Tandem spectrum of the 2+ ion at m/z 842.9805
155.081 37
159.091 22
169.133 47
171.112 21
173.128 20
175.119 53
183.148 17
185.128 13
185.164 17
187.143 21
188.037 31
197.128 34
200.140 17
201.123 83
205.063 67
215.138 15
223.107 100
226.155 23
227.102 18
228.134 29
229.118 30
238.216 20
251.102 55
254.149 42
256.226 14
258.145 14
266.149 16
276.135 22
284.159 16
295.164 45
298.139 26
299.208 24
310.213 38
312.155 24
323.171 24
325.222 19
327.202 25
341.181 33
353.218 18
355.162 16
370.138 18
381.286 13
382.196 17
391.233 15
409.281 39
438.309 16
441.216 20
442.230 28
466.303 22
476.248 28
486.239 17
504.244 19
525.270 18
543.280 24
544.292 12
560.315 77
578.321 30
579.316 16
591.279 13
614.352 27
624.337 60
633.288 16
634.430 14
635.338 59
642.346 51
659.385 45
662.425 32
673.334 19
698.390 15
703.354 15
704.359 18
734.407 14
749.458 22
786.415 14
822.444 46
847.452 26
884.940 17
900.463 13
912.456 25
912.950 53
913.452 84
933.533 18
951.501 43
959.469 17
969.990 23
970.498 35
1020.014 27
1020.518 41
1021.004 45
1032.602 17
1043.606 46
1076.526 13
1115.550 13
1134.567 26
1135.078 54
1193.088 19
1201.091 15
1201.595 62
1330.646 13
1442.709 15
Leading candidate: GLGVDTVPVLVGPVSYL
Match probability: 99%
Mods: none
Molecular formula: C79H129N17O23
Theoretical neutral mass: 1683.9447 Da
Precursor error: +1.0 ppm
Explained intensity: 30%
Cleavages seen: 11 of 16
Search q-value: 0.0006
Observed mass: 1683.946 Da
Termini: one end was not made by the enzyme
Order taken from the database: G1-L2, P8-L10, P13-V14, Y16-L17
Fragment annotation: y5-H2O = 560.315; b7-H2O = 624.337; y6 = 635.338; b7 = 642.346; y10 = 1043.606; y2 = 295.164; internal-VGP = 254.149; internal-VPVL = 409.281; internal-PVL = 310.213; internal-GPVS = 341.181; y5 = 578.321; b3 = 228.134; b5 = 442.230; a7 = 614.352; b4 = 327.202; b6 = 543.280; a4 = 299.208; internal-PVLVG = 466.303; b2 = 171.112; b6-H2O = 525.270; internal-VGPV = 353.218; b10-H2O = 933.533; b11-H2O = 1032.602; a3 = 200.140; y3 = 382.196; internal-PVS = 284.159; internal-PVS-H2O = 266.149; y7 = 734.407

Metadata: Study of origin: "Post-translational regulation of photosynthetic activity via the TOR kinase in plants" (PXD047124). The sample originates from Nicotiana benthamiana. Proteins were proteolysed with trypsin. Fragment spectra were generated by HCD and measured on Q Exactive.